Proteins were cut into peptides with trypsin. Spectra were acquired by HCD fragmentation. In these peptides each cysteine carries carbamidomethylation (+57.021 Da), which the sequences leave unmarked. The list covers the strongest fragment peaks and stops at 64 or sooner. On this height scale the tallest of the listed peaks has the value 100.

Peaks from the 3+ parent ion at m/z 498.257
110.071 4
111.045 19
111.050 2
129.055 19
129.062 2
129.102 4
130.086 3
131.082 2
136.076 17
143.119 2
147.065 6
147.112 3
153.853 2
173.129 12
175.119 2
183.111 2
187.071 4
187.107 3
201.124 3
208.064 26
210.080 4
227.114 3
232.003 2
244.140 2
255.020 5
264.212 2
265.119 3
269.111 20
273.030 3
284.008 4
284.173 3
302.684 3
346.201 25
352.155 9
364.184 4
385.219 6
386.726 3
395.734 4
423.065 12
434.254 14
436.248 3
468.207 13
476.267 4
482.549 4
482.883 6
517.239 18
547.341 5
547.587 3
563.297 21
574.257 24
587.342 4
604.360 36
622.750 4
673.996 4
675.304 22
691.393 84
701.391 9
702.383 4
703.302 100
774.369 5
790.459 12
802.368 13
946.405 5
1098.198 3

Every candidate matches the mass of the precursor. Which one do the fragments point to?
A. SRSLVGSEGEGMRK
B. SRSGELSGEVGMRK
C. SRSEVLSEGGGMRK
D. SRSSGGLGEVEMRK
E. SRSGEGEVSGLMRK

Select E (SRSGEGEVSGLMRK). Number of matched b and y ions: 3 for A, 5 for B, 3 for C, 4 for D and 15 for E.

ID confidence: 99%
Assignments: 147.112 [y1 +K], 434.254 [y3 +MR], 547.341 [y4 +L], 604.360 [y5 +G], 302.684 [y5++], 691.393 [y6 +S], 346.201 [y6++], 790.459 [y7 +V], 395.734 [y7++], 244.140 [b2 +SR], 517.239 [b5 +SGE], 574.257 [b6 +G], 703.302 [b7 +E], 352.155 [b7++], 802.368 [b8 +V], 129.102 [y1-H2O], 130.086 [y1-NH3], 386.726 [y7-H2O++], 227.114 [b2-NH3], 675.304 [a7], 774.369 [a8], 187.071 [int GE], 187.107 [int VS]